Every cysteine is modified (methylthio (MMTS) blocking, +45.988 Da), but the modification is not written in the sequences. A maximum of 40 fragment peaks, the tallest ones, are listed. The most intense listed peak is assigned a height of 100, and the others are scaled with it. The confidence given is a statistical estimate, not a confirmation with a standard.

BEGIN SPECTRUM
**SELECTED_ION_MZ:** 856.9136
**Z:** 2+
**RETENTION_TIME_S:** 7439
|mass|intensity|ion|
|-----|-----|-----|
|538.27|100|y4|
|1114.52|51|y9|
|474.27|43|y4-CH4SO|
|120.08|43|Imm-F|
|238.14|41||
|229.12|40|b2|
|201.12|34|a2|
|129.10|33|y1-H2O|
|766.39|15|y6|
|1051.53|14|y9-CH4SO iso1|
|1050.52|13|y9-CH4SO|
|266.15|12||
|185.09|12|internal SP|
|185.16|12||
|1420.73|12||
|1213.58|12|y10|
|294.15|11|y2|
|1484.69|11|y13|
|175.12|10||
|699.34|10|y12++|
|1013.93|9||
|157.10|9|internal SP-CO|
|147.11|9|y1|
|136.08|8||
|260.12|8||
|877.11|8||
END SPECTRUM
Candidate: VESPSVSNFVEPFM[Oxidation]K (99%)
Modified residues: oxidation on M14 | Calculated mass: 1711.8127 Da | Cleavages seen: 8 of 14 | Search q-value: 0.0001 | Protein's organism: Saccharomyces cerevisiae | Neutral mass: 1711.813 Da | Stretches of unproven order: V1-E2, P4-S5, S7-F9, V10-E11, P12-F13

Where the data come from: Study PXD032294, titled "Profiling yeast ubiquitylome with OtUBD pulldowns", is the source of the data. The sample is from Saccharomyces cerevisiae. Sample details: material: whole cell lysate, affinity pulldown eluate; medium: YPD; time: mid-exponential phase. Digest: trypsin. The mass spectrometer used for acquisition was Q Exactive.